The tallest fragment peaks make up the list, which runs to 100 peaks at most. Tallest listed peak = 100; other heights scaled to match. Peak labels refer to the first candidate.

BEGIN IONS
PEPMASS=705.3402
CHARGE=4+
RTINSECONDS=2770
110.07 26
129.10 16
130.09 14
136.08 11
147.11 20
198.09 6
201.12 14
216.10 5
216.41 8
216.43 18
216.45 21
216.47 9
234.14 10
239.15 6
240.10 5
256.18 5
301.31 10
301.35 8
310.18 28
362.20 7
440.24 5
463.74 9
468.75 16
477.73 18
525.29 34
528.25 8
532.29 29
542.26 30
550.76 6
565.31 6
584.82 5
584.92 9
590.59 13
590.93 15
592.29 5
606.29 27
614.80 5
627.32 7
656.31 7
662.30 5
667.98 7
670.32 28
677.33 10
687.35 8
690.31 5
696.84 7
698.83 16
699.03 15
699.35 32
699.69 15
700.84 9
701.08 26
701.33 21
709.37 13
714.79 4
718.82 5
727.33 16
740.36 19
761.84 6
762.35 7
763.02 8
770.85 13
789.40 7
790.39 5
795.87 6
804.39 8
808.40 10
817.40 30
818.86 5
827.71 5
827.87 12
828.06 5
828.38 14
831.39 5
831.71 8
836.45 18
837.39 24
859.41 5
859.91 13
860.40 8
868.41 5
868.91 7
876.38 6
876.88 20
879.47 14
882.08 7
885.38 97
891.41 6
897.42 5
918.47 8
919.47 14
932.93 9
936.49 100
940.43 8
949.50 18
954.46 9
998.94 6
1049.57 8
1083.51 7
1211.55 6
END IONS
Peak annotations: 147.11 -> y1 +K, 310.18 -> y2 +Y, 709.37 -> y5 +NRE, 879.47 -> y7 +GI, 440.24 -> y7++, 936.49 -> y8 +G, 468.75 -> y8++, 1049.57 -> y9 +I, 525.29 -> y9++, 740.36 -> y14++, 804.39 -> y15++ +Q, 868.41 -> y16++ +Q, 932.93 -> y17++ +E, 667.98 -> y18+++ +H, 763.02 -> y21+++ +PGM, 256.18 -> b2 +VR, 532.29 -> b4 +FE, 817.40 -> b7 +PGM, 954.46 -> b8 +H, 477.73 -> b8++, 1083.51 -> b9 +E, 542.26 -> b9++, 1211.55 -> b10 +Q, 606.29 -> b10++, 670.32 -> b11++ +Q, 698.83 -> b12++ +G, 727.33 -> b13++ +G, 770.85 -> b14++ +S, 827.87 -> b15++ +N, 885.38 -> b16++ +D, 590.59 -> b16+++, 998.94 -> b19++ +IGG, 891.41 -> b24+++, 129.10 -> y1-H2O, 130.09 -> y1-NH3, 918.47 -> y8-H2O, 919.47 -> y8-NH3, 795.87 -> y15-NH3++, 859.41 -> y16-H2O++, 859.91 -> y16-NH3++, 239.15 -> b2-NH3, 690.31 -> b12-NH3++, 718.82 -> b13-NH3++, 761.84 -> b14-H2O++, 762.35 -> b14-NH3++, 818.86 -> b15-H2O++, 876.38 -> b16-H2O++, 876.88 -> b16-NH3++, 789.40 -> a7, 700.84 -> parent-H2O++++, 701.08 -> parent-NH3++++, 110.07 -> H immonium, 136.08 -> Y immonium, 590.93 -> b16+++ isotope, 701.33 -> parent-NH3++++ isotope, 828.38 -> b15++ isotope, 868.91 -> y16++ isotope
Candidates:
1. VRFEPGMHEQQGGSNDIGGINREYK (99%)
Calculated mass: 2817.3253 Da; Share of listed intensity explained: 70%; Cleavages seen: 18 of 24; Protein: Transmembrane protein 132B (Tmem132b, F7BAB2); Protein positions: 790-814; Taxon: Mus musculus; Order taken from the database: V1-R2, F3-E4, P5-M7, N21-E23

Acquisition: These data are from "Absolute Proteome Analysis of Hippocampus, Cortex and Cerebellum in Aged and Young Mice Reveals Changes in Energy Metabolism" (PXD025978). Organism: Mus musculus. Experimental condition: strain: C57BL/10J; extract: SDS lysate, MED FASP LysC and trypsin digest. Proteolysis: trypsin. Spectra were recorded on Q Exactive HF using HCD fragmentation.